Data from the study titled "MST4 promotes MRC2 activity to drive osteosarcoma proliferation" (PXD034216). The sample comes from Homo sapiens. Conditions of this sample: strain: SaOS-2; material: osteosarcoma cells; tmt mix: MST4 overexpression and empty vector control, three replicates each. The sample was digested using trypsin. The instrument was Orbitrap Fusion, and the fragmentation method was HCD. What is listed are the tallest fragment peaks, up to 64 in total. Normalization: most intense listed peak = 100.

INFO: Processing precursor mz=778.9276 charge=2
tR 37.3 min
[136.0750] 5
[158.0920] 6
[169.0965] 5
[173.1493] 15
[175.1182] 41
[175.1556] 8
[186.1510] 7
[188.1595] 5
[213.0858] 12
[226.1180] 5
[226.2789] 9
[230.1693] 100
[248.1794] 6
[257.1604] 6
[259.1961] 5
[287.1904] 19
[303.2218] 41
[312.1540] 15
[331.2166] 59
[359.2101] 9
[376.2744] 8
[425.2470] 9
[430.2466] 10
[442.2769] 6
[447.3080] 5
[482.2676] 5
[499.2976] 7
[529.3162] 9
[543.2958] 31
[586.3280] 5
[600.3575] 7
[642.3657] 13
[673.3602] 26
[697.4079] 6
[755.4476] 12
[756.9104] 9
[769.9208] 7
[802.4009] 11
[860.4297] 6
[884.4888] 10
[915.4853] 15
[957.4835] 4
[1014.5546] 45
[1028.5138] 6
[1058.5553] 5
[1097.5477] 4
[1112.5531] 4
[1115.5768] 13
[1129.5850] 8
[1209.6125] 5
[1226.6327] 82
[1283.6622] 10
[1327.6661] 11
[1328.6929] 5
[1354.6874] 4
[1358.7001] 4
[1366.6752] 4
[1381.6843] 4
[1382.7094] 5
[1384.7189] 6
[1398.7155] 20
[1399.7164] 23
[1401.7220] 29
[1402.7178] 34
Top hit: (tmt)-TPDVLESSGPAVR, probability 0.99
Mods: a TMT 6/10/11-plex tag on the N-terminus
Calculated monoisotopic mass: 1555.8409 Da
Error: -0.1 ppm
Bonds covered: 11 of 12
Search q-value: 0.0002
Protein: Ribosomal protein S6 kinase alpha-4 (RPS6KA4, O75676)
Ion assignments:
y1-17: 158.0920
PA internal: 169.0965
y1: 175.1182
PD internal: 213.0858
GPA internal: 226.1180
tag ion: 230.1693
y2-17: 257.1604
a1: 303.2218
PDV internal: 312.1540
b1: 331.2166
y4-17: 425.2470
y4: 442.2769
y5-17: 482.2676
y5: 499.2976
b3: 543.2958
y6: 586.3280
b4: 642.3657
y7: 673.3602
b5: 755.4476
prec-18(2+): 769.9208
y8: 802.4009
b6: 884.4888
y9: 915.4853
y10: 1014.5546
b8: 1058.5553
y11-17: 1112.5531
b9: 1115.5768
y11: 1129.5850
y12-17: 1209.6125
y12: 1226.6327
b11: 1283.6622